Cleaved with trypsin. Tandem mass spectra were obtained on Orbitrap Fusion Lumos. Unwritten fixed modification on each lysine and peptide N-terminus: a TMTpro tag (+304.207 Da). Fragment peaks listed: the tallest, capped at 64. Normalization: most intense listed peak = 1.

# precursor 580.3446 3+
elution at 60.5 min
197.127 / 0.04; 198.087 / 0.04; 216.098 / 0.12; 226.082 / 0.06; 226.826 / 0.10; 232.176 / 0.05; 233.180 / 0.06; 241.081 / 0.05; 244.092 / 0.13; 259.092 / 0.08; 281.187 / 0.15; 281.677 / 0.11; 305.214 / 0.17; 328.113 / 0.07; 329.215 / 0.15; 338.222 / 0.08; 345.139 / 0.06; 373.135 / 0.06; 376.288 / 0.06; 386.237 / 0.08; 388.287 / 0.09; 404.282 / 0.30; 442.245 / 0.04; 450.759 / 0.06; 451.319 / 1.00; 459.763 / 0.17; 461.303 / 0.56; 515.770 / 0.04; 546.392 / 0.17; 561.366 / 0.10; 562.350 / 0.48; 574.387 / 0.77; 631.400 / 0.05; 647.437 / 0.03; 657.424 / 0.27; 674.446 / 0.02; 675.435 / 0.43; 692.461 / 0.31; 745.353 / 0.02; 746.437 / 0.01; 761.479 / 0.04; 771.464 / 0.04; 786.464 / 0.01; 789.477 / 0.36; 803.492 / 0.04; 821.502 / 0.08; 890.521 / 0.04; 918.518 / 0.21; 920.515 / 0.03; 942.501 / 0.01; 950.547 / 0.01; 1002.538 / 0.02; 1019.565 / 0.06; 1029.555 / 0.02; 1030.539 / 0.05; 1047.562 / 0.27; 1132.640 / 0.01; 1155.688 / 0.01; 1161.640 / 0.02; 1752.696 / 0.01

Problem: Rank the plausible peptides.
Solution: {"VGLTNEELQK": "99%"}

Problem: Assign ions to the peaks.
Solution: 451.319 [y1], 692.461 [y3], 821.502 [y4], 950.547 [y5], 404.282 [b1], 461.303 [b2], 574.387 [b3], 675.435 [b4], 789.477 [b5], 918.518 [b6], 1047.562 [b7], 561.366 [y2-H2O], 562.350 [y2-NH3], 281.677 [y2-NH3^2+], 674.446 [y3-H2O], 338.222 [y3-NH3^2+], 803.492 [y4-H2O], 657.424 [b4-H2O], 771.464 [b5-H2O], 1029.555 [b7-H2O], 1030.539 [b7-NH3], 376.288 [a1], 546.392 [a3], 647.437 [a4], 761.479 [a5], 890.521 [a6], 1019.565 [a7], 198.087 [internal TN-H2O], 216.098 [internal TN], 226.082 [internal NE-H2O], 241.081 [internal EE-H2O], 244.092 [internal NE], 259.092 [internal EE], 345.139 [internal TNE], 373.135 [internal NEE], 305.214 [intact tag]

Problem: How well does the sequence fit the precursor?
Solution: m/z (calc) = 580.3447; error = -0.1 ppm.

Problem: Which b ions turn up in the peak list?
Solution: b1, b2, b3, b4, b5, b6 and b7.

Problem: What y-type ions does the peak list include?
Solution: y1, y3, y4 and y5.

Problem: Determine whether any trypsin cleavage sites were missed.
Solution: No, none.